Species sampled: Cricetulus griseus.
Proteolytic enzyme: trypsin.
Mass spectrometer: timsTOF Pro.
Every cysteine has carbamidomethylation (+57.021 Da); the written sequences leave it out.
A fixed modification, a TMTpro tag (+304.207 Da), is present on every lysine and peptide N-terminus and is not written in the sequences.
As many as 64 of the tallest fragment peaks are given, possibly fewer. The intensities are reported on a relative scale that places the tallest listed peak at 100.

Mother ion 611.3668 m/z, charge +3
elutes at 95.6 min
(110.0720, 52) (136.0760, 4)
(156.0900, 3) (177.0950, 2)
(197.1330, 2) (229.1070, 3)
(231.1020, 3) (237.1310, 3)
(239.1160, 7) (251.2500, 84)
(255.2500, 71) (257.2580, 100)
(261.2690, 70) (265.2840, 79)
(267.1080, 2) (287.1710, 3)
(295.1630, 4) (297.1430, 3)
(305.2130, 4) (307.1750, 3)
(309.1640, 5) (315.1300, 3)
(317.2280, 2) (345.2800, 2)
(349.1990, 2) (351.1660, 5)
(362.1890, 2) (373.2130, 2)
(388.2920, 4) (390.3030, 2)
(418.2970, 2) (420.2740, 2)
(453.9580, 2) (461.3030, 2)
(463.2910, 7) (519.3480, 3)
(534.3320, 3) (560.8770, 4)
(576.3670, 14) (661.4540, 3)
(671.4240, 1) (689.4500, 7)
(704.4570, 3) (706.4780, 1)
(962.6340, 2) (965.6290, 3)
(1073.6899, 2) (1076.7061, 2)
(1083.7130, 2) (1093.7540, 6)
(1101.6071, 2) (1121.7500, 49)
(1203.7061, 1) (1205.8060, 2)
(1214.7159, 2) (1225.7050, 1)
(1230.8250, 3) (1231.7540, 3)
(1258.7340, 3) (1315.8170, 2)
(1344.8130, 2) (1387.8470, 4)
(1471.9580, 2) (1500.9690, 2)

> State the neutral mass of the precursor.
The m/z less the proton mass (1.00728), all multiplied by 3, is 1831.079 Da.

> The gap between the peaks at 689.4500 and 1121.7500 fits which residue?
The peaks are 432.3000 apart, matching lysine (K) with a TMTpro tag with residue mass 432.3021.

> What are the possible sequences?
LTGIKHELQAN [0.99]

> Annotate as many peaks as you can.
110.07 = imm. H, 305.21 = whole tag, 315.13 = y3-NH3, 390.30 = a1, 418.30 = b1, 519.35 = b2, 576.37 = b3, 661.45 = a4, 689.45 = b4, 704.46 = TGIK internal, 1093.75 = a5, 1121.75 = b5, 1387.85 = b7

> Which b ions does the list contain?
b1, b2, b3, b4, b5 and b7.

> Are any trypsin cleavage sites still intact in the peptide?
Missed sites: 1, after K5.